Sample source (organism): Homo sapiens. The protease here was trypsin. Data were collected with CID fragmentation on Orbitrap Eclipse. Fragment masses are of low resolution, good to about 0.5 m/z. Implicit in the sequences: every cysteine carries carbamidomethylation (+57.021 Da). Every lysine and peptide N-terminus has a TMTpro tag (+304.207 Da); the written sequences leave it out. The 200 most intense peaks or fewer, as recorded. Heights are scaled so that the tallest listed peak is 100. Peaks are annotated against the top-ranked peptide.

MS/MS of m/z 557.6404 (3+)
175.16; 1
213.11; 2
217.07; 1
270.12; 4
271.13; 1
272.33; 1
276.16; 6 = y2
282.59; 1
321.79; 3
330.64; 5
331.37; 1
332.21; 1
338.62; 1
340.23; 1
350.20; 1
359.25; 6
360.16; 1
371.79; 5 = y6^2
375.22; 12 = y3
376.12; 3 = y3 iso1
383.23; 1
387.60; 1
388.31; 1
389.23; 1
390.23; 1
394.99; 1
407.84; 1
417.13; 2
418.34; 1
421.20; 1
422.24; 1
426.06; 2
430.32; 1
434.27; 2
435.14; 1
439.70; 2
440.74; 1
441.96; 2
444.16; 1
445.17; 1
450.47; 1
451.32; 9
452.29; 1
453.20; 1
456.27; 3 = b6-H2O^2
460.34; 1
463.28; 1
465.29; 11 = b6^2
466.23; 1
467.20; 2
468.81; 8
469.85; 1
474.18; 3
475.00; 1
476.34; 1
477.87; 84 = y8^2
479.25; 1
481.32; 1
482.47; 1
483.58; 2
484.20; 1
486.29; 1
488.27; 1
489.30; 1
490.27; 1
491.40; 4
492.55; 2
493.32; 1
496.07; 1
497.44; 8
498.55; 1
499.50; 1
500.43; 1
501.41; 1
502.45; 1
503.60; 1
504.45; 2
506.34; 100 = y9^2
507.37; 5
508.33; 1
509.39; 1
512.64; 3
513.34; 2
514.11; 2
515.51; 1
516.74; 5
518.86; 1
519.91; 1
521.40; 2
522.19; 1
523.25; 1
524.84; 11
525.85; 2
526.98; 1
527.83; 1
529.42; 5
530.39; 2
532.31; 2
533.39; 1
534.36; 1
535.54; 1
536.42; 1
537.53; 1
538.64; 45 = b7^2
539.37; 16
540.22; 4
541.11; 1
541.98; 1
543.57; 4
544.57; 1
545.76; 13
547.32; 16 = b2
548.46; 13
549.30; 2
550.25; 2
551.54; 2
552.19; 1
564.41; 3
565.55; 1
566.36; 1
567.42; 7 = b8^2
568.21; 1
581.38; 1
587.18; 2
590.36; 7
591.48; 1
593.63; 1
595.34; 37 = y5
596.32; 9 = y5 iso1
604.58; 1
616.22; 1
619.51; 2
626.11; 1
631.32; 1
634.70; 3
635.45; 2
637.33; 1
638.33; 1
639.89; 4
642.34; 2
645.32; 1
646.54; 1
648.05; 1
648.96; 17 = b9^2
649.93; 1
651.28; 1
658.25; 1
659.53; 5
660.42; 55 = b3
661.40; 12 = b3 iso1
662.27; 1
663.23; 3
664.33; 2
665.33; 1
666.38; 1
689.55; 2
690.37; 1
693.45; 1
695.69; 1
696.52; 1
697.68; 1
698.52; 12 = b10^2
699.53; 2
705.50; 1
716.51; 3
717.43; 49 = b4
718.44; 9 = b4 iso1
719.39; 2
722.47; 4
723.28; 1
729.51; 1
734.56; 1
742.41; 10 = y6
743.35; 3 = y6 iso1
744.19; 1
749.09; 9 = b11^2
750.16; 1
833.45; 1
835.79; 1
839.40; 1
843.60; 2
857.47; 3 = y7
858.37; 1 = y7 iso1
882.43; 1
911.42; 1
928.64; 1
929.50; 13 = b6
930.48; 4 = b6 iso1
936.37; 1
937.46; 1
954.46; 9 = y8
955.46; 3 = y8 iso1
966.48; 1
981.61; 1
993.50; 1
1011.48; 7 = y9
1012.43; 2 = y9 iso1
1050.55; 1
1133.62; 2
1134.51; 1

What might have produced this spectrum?
* ELLGPDFGYVTR	confident